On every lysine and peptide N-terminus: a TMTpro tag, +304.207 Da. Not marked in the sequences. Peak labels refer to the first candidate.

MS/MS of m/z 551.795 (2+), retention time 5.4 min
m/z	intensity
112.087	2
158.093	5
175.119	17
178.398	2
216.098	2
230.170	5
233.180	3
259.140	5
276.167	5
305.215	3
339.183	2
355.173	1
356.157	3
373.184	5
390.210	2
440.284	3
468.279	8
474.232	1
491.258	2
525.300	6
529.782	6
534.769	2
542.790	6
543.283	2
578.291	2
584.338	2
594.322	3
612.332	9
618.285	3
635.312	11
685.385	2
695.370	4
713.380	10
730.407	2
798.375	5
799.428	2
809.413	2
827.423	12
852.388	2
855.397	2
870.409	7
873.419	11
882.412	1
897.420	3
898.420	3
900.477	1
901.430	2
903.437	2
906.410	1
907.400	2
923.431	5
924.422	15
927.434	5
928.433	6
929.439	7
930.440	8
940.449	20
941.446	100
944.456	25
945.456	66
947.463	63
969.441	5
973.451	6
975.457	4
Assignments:
y1	175.119
b5	827.423
y6	635.312
b4	713.380
b3	612.332
b1	468.279
parent-H2O++	542.790
b2	525.300
y3-NH3	373.184
y2-NH3	259.140
y2	276.167
y1-NH3	158.093
b4-H2O	695.370
a1	440.284
whole tag	305.215
b3-H2O	594.322
y6-NH3	618.285
y3	390.210
y5	578.291
y4	491.258
a3	584.338
a5	799.428
a4	685.385
immonium R-NH3	112.087
b5-H2O	809.413
parent-NH3++	543.283
y4-NH3	474.232
Top hit: YGSTNTR
Confidence: 0.99
Mods: only the fixed ones | Formula: C40[13C]7H76N12[15N]2O16 | Calculated monoisotopic mass: 1101.5739 Da | Matched intensity: 25% | Bonds covered: 6 of 6 | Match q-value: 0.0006 | Protein's organism: Saccharomyces cerevisiae

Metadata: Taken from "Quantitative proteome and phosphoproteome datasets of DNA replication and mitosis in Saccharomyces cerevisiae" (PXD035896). Organism: Saccharomyces cerevisiae. Sample details: strain: W303; material: cells; genotype: wild type; medium: YEPD (yeast extract, peptone, glucose); method: TMT isobaric labelling. The proteins underwent trypsin digestion. Frag. method: HCD.